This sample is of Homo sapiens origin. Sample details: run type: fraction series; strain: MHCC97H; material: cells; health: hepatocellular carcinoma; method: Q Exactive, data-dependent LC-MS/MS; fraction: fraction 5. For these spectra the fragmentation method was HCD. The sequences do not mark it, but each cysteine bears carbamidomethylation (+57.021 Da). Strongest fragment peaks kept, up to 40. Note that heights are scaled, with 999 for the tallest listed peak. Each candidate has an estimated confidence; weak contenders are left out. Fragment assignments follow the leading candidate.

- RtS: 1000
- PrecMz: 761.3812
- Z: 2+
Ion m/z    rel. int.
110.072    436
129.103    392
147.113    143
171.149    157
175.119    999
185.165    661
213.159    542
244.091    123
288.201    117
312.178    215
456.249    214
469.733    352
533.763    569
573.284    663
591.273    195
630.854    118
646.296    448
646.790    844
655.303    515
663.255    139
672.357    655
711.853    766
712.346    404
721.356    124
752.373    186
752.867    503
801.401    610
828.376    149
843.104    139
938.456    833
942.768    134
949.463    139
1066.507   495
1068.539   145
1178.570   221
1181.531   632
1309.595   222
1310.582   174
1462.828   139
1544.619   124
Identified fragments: y1 +R = 175.119 | y2 +H = 312.178 | y4 +FN = 573.284 | y5 +V = 672.357 | y6 +E = 801.401 | y7 +H = 938.456 | y7++ = 469.733 | y9 +GA = 1066.507 | y9++ = 533.763 | y10 +N[+0.9840] = 1181.531 | y10++ = 591.273 | y11 +Q = 1309.595 | y11++ = 655.303 | y12++ +L = 711.853 | b2 +VL = 213.159 | b4 +QN[+0.9840] = 456.249 | b7 +GAH = 721.356 | b9 +EV = 949.463 | y11-H2O++ = 646.296 | y11-NH3++ = 646.790 | a2 = 185.165 | parent-H2O++ = 752.373 | parent-NH3++ = 752.867 | int(QN[+0.9840]) = 244.091 | Imm-H = 110.072
Putative peptide: VLQN[+0.9840]GAHEVFNHR
P(correct): 99%
Modifications: deamidation on N4 | Calculated monoisotopic mass: 1520.7484 Da | Mass error: -0.4 ppm | Bonds covered: 10 of 12 | Source protein: Quinone oxidoreductase (CRYZ, Q08257) | Location: 189-201